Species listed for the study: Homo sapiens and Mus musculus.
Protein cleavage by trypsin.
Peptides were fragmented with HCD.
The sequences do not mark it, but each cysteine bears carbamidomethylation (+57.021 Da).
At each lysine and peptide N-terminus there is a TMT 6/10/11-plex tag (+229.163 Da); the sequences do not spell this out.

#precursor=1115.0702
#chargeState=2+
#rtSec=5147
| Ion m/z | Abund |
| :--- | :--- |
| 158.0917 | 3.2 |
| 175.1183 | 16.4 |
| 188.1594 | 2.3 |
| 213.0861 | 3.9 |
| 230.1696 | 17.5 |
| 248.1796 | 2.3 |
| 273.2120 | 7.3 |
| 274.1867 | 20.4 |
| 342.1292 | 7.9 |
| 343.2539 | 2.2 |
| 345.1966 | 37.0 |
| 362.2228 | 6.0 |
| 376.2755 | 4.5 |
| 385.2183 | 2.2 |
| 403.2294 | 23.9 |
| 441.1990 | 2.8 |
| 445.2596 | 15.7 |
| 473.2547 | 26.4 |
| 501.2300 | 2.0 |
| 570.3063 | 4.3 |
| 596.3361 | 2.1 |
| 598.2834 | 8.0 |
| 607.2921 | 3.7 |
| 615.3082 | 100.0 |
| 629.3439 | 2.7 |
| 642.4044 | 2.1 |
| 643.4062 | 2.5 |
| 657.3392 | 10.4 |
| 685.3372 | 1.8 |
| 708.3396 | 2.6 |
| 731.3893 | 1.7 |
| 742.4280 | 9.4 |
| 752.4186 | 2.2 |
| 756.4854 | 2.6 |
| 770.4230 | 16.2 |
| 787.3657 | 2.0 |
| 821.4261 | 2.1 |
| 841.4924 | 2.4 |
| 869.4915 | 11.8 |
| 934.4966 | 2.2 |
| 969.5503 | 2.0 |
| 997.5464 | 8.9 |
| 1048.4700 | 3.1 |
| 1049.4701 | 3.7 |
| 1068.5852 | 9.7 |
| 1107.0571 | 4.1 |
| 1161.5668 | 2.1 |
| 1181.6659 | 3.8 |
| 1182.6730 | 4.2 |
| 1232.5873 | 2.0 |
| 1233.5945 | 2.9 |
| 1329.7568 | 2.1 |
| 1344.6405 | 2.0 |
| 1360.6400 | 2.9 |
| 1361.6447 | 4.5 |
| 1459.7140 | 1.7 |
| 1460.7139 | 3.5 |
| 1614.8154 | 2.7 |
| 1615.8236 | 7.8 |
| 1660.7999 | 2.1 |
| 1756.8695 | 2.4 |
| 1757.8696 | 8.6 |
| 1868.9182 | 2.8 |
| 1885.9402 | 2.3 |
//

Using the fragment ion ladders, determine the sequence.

The precursor ion (m/z 1115.0702, charge 2+) has a neutral mass of 2228.126 Da.

y series, C-terminal residue first, counted from water plus a proton (19.018):
y1 175.1183: +156.1005 = R
y2 274.1867: +99.0684 = V
y3 403.2294: +129.0427 = E
y5 615.3082: +212.0788 = possibly D + P
y 1048.4700: +433.1618 = a gap, left open
y 1232.5873: +184.1173 = possibly A + L/I
y 1360.6400: +128.0527 = Q
y 1459.7140: +99.0740 = V
y 1756.8695: +297.1555 = a gap, left open
Whole peptide (MH+) minus the last y ion: 472.26 = possibly D + Q, or E + N, or G + W, after taking off the terminal +229.16

b ions read from the N-terminal end; the starting point is a proton (1.007):
b1 345.1966: +344.1893 = D with the terminal +229.16
b2 473.2547: +128.0581 = Q
b3 570.3063: +97.0516 = P
b4 657.3392: +87.0329 = S
b5 770.4230: +113.0838 = L/I
b6 869.4915: +99.0685 = V
b7 997.5464: +128.0549 = Q
b8 1068.5852: +71.0388 = A
b9 1181.6659: +113.0807 = L/I
b 1614.8154: +433.1495 = a gap, left open

That gives DQPSLVQAL<433.1495><212.0788>EVR; these steps do not settle the rest. Mass does not tell L from I, so L stands for either.

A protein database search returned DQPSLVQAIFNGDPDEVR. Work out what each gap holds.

Gap 433.1495 -> FNGD (433.160)
Gap 212.0788 -> PD (212.080)
Peptide mass: 2228.128 Da (calculated).

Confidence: confident
Peak labels:
y1-NH3	158.0917
y1	175.1183
int DP	213.0861
cleaved tag	230.1696
y2	274.1867
int PDE	342.1292
b1	345.1966
y3-H2O	385.2183
y3	403.2294
int PDEV	441.1990
a2	445.2596
b2	473.2547
y4-NH3	501.2300
b3	570.3063
int PSLVQA	596.3361
y5-NH3	598.2834
y5	615.3082
a4	629.3439
b4	657.3392
a5	742.4280
b5-H2O	752.4186
b5	770.4230
a6	841.4924
b6	869.4915
a7	969.5503
b7	997.5464
y9	1048.4700
y9 iso1	1049.4701
b8	1068.5852
b9	1181.6659
b9 iso1	1182.6730
y11	1232.5873
y11 iso1	1233.5945
y12	1360.6400
y12 iso1	1361.6447
y13	1459.7140
b13	1614.8154
y16	1756.8695